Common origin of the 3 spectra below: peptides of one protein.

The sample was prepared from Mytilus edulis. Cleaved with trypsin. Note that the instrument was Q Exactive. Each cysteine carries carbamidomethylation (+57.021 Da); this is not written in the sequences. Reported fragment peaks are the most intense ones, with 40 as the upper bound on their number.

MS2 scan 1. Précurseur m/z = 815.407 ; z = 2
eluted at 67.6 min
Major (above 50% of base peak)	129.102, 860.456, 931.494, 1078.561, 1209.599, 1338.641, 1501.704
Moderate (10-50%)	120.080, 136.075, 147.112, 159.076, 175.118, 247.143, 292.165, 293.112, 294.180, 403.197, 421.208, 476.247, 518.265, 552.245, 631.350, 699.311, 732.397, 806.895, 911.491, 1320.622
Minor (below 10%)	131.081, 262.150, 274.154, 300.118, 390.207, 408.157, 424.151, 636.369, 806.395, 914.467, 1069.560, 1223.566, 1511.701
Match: KYEMFAQTLQQSR - 99%
Annotation: 1078.561 [y9]; 1338.641 [y11]; 931.494 [y8]; 1209.599 [y10]; 1501.704 [y12]; 860.456 [y7]; 732.397 [y6]; 403.197 [b3-H2O]; 518.265 [y4]; 631.350 [y5]; 293.112 [internal YE]; 292.165 [b2]; 136.075 [imm(Y)]; 120.080 [imm(F)]; 421.208 [b3]; 552.245 [b4]; 806.895 [p-NH3++]; 699.311 [b5]; 175.118 [y1]; 1320.622 [y11-H2O]; 274.154 [b2-H2O]; 806.395 [p-H2O++]; 424.151 [internal YEM]; 262.150 [y2]; 390.207 [y3]; 408.157 [internal EMF]; 1223.566 [b10-NH3]; 914.467 [y8-NH3]

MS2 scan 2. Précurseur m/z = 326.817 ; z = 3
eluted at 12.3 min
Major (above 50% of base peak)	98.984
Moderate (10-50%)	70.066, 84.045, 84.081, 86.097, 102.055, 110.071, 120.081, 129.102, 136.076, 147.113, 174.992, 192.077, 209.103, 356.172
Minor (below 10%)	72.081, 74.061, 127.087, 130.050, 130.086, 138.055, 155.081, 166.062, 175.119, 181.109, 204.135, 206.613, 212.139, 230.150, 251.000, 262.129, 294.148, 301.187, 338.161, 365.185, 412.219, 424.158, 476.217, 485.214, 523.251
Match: AHFEEAM(+15.99)K - 99%
Annotation: 209.103 [b2]; 84.045 [imm(E-H2O)]; 110.071 [imm(H)]; 129.102 [y1-H2O]; 120.081 [imm(F)]; 356.172 [b3]; 84.081 [imm(K-NH3)]; 102.055 [imm(E)]; 147.113 [y1]; 130.086 [y1-NH3]; 365.185 [y3]; 294.148 [y2]; 301.187 [y3-CH4SO]; 181.109 [a2]; 230.150 [y2-CH4SO]; 338.161 [b3-H2O]; 476.217 [y4-H2O]; 485.214 [b4]; 74.061 [y1++]

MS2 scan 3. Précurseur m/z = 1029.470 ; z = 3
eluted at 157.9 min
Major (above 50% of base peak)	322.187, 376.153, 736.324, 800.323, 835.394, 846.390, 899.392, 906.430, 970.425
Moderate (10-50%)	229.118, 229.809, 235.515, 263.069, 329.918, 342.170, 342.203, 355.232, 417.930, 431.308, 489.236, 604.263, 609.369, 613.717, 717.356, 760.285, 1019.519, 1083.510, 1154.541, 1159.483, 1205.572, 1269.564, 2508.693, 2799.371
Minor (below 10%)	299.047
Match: M(+15.99)DLIDLEDESIDAEVLDALAVTM(+15.99)DDFR - 99%
Annotation: 906.430 [y8-CH4SO]; 899.392 [y7]; 835.394 [y7-CH4SO]; 322.187 [y2]; 970.425 [y8]; 800.323 [y6]; 736.324 [y6-CH4SO]; 846.390 [b7]; 376.153 [b3]; 1205.572 [y11-CH4SO]; 1154.541 [y10]; 1083.510 [y9]; 1019.519 [y9-CH4SO]; 1159.483 [b10-H2O]; 1269.564 [y11]; 489.236 [b4]; 604.263 [b5]; 263.069 [b2]; 342.203 [internal DLI]; 229.118 [internal DL]; 355.232 [internal ALAV]

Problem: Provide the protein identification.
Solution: VCP (MEDL_2453, A0A8S3PVZ6).

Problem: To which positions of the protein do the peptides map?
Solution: MDLIDLEDESIDAEVLDALAVTMDDFR (318-344), AHFEEAMK (640-647), KYEMFAQTLQQSR (660-672).

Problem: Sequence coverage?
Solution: That is 48 of 709 residues, so 7%.